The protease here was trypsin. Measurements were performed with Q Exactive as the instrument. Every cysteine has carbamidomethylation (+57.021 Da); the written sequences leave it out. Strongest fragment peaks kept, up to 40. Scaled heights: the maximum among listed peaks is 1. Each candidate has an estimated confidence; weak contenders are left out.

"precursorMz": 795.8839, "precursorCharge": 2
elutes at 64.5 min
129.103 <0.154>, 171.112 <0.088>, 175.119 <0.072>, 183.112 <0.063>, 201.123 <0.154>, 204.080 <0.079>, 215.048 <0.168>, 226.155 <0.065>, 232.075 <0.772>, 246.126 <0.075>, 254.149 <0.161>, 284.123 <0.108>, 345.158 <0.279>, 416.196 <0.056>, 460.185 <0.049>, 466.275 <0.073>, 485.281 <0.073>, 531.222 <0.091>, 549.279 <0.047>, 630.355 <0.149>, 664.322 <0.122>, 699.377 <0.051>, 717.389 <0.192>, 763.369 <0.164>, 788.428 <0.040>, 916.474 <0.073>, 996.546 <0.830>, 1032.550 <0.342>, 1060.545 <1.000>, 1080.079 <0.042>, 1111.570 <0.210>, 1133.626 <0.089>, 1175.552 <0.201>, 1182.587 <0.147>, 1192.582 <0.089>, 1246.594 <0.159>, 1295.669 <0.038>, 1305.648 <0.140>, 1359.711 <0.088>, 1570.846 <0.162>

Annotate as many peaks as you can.
m/z 175.119: y1
m/z 549.279: y4
m/z 763.369: y6
m/z 1060.545: y9
m/z 1246.594: y11
m/z 232.075: b2
m/z 345.158: b3
m/z 416.196: b4
m/z 531.222: b5
m/z 485.281: y4-CH4SO
m/z 699.377: y6-CH4SO
m/z 996.546: y9-CH4SO
m/z 1111.570: y10-CH4SO
m/z 204.080: a2
m/z 183.112: SI-H2O internal
m/z 201.123: SI internal
m/z 284.123: ADP internal
m/z 460.185: CIAD internal

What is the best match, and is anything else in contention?
ACIADPSIVDNLM[+15.9949]R
Confidence: very strong, 99%